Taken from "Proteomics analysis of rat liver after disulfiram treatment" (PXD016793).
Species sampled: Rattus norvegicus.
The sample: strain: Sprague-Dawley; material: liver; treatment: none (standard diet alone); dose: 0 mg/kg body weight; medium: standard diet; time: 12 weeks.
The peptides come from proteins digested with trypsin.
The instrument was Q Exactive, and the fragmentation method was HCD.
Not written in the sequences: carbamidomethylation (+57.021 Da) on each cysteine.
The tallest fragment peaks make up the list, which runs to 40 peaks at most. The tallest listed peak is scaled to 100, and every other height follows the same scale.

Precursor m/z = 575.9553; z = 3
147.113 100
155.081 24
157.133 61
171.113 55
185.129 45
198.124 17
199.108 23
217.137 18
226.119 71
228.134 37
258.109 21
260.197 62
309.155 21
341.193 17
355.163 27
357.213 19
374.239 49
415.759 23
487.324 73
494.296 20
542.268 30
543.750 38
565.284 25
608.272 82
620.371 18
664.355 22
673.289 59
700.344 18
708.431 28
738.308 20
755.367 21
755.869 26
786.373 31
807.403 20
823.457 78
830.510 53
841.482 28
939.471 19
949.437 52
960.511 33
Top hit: TPQEFYHDTLSFLK, probability 99%
Mods: none
Calculated mass: 1724.8410 Da
Intensity explained: 42%
Bond coverage: 9 of 13
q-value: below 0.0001
Taxon: Rattus norvegicus
Neutral mass: 1724.844 Da
Order not fixed by the main ion series: E4-Y6, T9-L10, S11-F12
Annotated peaks:
147.11,y1
171.11,a2
199.11,b2
260.20,y2
309.16,b3-H2O
355.16,PQE internal
494.30,y4
542.27,y13 3+
608.27,b10-NH3 2+
700.34,y11 2+
708.43,y6
755.37,y12-H2O 2+
755.87,y12-NH3 2+
823.46,y7
960.51,y8